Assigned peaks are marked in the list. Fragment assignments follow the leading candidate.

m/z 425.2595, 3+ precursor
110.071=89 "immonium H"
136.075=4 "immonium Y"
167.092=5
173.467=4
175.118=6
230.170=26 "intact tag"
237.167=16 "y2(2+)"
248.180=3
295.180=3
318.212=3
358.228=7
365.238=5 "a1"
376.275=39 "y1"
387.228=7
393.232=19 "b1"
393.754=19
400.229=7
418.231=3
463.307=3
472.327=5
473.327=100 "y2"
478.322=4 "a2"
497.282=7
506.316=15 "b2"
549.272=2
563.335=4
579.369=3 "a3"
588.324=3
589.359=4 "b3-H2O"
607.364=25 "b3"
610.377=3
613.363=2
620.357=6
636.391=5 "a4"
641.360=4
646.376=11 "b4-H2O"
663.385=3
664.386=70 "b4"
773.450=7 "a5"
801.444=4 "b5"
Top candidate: [TMT6plex]-YLTGHPK[TMT6plex] [0.99]
Elemental formula: C54[13C]8H98N12[15N]2O14; Calculated monoisotopic mass: 1272.7596 Da; Matched intensity: 80%; Cleavages seen: 6 of 6; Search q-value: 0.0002; From protein: Fatty acid synthase subunit alpha (CTHT_0037740, G0S866); Location: 1552-1558; Precursor neutral mass: 1272.757 Da

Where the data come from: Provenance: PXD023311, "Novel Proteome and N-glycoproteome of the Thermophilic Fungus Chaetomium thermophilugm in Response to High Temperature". organism=Thermochaetoides thermophila. Conditions of this sample: strain: CGMCC 3.17990; material: mycelium; medium: CCM medium; time: 3 days growth; temperature: 30, 50 and 55 °C mixed in one TMT set; fraction: 3. The peptides result from digestion with trypsin. Spectra were acquired by HCD fragmentation; the instrument was Q Exactive Plus.